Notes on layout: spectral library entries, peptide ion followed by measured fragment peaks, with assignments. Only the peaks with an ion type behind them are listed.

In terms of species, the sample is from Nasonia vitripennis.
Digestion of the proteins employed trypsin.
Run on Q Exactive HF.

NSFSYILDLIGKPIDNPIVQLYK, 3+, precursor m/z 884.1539
202.0817;31% = b2
299.2068;7% = int. IGK
310.1751;14% = y2
331.1374;16% = b3-H2O
332.1245;8% = b3-NH3
342.2022;28% = int. ILD
349.1495;27% = b3
364.1858;7% = int. SYI
399.2223;7% = int. DLIG
418.1715;15% = b4-H2O
423.2585;10% = y3
436.1809;8% = b4
440.2097;7% = int. PIDN
455.2841;13% = int. ILDL
505.2662;6% = int. YILD
551.3195;15% = y4
581.2353;9% = b5-H2O
582.2243;7% = b5-NH3
650.3764;26% = y5
714.4128;13% = y12²⁺
742.9246;12% = y13²⁺
799.4652;9% = y14²⁺
799.9730;10% = y14²⁺ iso1
860.5233;21% = y7
913.5248;15% = y16²⁺
970.0638;23% = y17²⁺
974.5718;24% = y8
1026.6178;12% = y18²⁺
1027.1121;17% = y18²⁺ iso1
1089.5961;13% = y9
1108.1289;10% = y19²⁺
1151.6660;18% = y20²⁺
1225.1908;13% = y21²⁺
1299.7305;100% = y11
1484.8521;32% = y13
1597.9147;7% = y14
Confidence in the match: 0.99

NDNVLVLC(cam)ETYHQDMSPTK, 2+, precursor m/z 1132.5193
185.1643;3% = int. VL-CO
186.1229;6% = int. NV-CO
199.1081;3% = int. PT
213.1585;7% = int. VL
214.1177;6% = int. NV
230.0763;40% = b2
248.1586;2% = y2
316.1235;3% = a3
327.0917;6% = b3-NH3
327.2030;13% = y3-H2O
329.1434;7% = int. DNV
344.1190;44% = b3
345.2122;34% = y3
415.1929;22% = a4
426.1608;10% = b4-NH3
426.2678;2% = int. NVLV
432.2440;16% = y4
442.2267;7% = int. DNVL
443.1867;78% = b4
528.2747;8% = a5
539.2444;21% = b5-NH3
556.2714;40% = b5
563.2847;18% = y5
627.3459;2% = a6
637.3325;2% = b6-H2O
638.3126;22% = b6-NH3
655.3412;22% = b6
678.3079;8% = y6
748.8126;2% = y12²⁺
751.3921;6% = b7-NH3
768.4223;6% = b7
789.3375;3% = y7-NH3
805.3522;10% = y13²⁺
806.3671;17% = y7
854.8807;9% = y14²⁺
911.4314;13% = y15²⁺
943.4281;23% = y8
960.9532;3% = y16²⁺
1017.9795;7% = y17²⁺
1106.5024;15% = y9
1123.5211;2% = precursor-H2O²⁺
1124.0082;13% = precursor-NH3²⁺
1207.5425;21% = y10
1318.5782;3% = y11-H2O
1319.5737;3% = y11-H2O iso1
1321.6035;2% = b11
1336.5776;21% = y11
1458.6556;2% = b12
1459.6486;2% = b12 iso1
1478.6093;8% = y12-H2O
1479.5835;10% = y12-NH3
1496.6094;64% = y12
1591.6769;8% = y13-H2O
1609.6942;100% = y13
1701.7504;6% = b14
1702.7511;8% = b14 iso1
1708.7657;51% = y14
1804.8036;3% = y15-NH3
1821.8580;37% = y15
1832.7992;7% = b15
1901.7958;6% = b16-H2O
1919.8151;6% = b16
Confidence in the match: 0.99

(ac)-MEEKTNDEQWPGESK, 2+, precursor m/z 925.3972
129.1022;28% = y1-H2O
130.0855;5% = y1-NH3
146.0625;2% = a1
147.1124;8% = y1
155.0809;2% = int. PG
159.0913;3% = imm. W
174.0578;11% = b1
216.1346;2% = y2-H2O
234.1446;21% = y2
240.1339;10% = int. EK-H2O
241.0810;2% = int. EE-H2O
258.1439;2% = int. EK
259.0933;11% = int. EE
284.1235;9% = int. PGE
303.0996;10% = b2
363.1859;3% = y3
371.1548;5% = int. PGES
420.2072;9% = y4
432.1428;2% = b3
499.2503;10% = y5-H2O
517.2606;100% = y5
542.2284;2% = b4-H2O
643.2725;2% = b5-H2O
661.2859;6% = b5
701.3217;2% = y12-NH3²⁺
703.3408;17% = y6
709.8282;8% = y12²⁺
814.3731;2% = y7-NH3
838.8654;2% = y14²⁺
890.3560;8% = b7
916.3965;6% = precursor-H2O²⁺
916.8817;10% = precursor-NH3²⁺
960.4351;8% = y8
1075.4674;5% = y9
1147.4529;2% = b9
1189.5048;8% = y10
1272.5483;2% = y11-H2O
1290.5557;22% = y11
1305.5400;6% = a10
1315.5353;2% = b10-H2O
1316.5092;2% = b10-NH3
1333.5277;6% = b10
1334.5306;7% = b10 iso1
1418.6349;5% = y12
1616.6312;2% = b13
Confidence in the match: 0.99

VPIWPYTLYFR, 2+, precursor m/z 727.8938
120.0804;3% = imm. F
136.0754;8% = imm. Y
159.0911;18% = imm. W
169.1330;12% = a2
175.1183;7% = y1
183.1487;18% = int. PI-CO
197.1278;33% = b2
211.1434;22% = int. PI
272.1745;2% = int. IW-CO
282.2180;2% = a3
292.2008;5% = b3-H2O
300.1701;2% = int. IW
310.2123;16% = b3
362.1706;2% = int. PYT
397.2220;15% = int. PIW
468.2965;11% = a4
480.2514;4% = y7²⁺
485.2513;2% = y3
496.2907;8% = b4
564.7781;2% = y8-NH3²⁺
573.2918;5% = y8²⁺
598.3357;2% = y4
638.3167;2% = int. PYTLY
678.3591;2% = y10²⁺
699.3833;6% = y5
862.4423;7% = y6
942.4696;3% = y7-NH3
959.4957;100% = y7
1128.5544;2% = y8-NH3
1145.5745;31% = y8
1258.6598;13% = y9
1355.7117;3% = y10
Confidence in the match: 0.99